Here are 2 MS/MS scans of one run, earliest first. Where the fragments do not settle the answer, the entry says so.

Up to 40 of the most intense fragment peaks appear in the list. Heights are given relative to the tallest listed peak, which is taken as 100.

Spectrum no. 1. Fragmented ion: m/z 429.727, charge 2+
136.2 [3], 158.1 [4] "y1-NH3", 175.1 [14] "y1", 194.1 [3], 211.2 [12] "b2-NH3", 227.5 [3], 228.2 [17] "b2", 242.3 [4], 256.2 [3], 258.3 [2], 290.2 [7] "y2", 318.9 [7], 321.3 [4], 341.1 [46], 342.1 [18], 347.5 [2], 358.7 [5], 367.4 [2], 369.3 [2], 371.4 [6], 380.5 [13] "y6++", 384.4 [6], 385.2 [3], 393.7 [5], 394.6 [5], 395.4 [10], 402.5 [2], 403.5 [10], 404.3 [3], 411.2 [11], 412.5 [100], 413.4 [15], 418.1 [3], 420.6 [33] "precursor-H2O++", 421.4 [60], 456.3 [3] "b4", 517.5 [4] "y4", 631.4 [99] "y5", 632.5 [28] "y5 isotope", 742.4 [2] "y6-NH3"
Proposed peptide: VQNNIDR [good]

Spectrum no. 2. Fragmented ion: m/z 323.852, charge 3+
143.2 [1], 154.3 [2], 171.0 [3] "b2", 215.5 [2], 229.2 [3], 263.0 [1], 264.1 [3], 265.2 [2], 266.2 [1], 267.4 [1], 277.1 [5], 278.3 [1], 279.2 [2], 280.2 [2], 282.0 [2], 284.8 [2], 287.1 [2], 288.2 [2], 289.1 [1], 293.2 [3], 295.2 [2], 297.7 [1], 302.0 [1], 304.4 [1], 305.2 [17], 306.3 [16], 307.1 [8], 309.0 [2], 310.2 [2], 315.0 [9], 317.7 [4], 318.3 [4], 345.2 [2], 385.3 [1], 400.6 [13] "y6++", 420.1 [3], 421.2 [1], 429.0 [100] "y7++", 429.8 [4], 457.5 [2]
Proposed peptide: IGVDKFYK [fair]

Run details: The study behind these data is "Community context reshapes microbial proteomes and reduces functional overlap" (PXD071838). Digestion was done with trypsin. Fragmented using CID. Fragments were measured at unit resolution, so match them within 0.5 m/z.